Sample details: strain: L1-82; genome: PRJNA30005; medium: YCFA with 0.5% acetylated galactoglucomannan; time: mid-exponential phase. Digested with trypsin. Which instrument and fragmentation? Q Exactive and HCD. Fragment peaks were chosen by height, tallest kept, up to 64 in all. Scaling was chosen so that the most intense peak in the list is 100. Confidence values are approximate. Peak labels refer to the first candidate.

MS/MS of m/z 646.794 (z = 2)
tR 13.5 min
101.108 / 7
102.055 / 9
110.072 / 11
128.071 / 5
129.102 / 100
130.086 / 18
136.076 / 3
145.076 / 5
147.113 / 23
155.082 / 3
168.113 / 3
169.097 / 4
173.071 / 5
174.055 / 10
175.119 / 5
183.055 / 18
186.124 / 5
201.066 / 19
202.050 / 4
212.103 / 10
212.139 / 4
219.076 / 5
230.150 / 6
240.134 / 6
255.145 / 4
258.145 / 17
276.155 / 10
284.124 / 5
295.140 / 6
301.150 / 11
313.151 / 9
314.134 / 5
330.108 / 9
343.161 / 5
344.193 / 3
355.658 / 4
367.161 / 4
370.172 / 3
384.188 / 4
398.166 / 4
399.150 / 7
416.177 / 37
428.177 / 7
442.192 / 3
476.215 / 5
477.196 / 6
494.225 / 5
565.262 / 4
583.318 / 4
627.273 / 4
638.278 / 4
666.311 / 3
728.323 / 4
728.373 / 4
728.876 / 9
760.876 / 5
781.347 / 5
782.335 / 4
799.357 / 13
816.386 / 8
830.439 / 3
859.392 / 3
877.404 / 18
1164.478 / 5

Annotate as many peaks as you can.
y1 +K at 147.113 | y2 +E at 276.155 | y3 +W(+31.99) at 494.225 | y4 +A at 565.262 | y5 +T at 666.311 | y7 +PN at 877.404 | y10 +GDD at 1164.478 | b2 +KG at 186.124 | b3 +D at 301.150 | b4 +D at 416.177 | b6 +PN at 627.273 | b7 +T at 728.323 | b8 +A at 799.357 | y1-H2O at 129.102 | y1-NH3 at 130.086 | y2-H2O at 258.145 | y3-H2O at 476.215 | y3-NH3 at 477.196 | y7-H2O at 859.392 | b2-H2O at 168.113 | b2-NH3 at 169.097 | b3-NH3 at 284.124 | b4-H2O at 398.166 | b4-NH3 at 399.150 | b7-H2O²⁺ at 355.658 | b8-H2O at 781.347 | b8-NH3 at 782.335 | a1 at 101.108 | parent-NH3²⁺ at 638.278 | PN internal at 212.103 | PNT-H2O internal at 295.140 | PNT internal at 313.151 | PNTA internal at 384.188 | DPNT internal at 428.177 | imm E at 102.055

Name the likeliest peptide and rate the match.
KGDDPNTAW(+31.99)EK
How sure: 90%

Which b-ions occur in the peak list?
b2, b3, b4, b6, b7 and b8.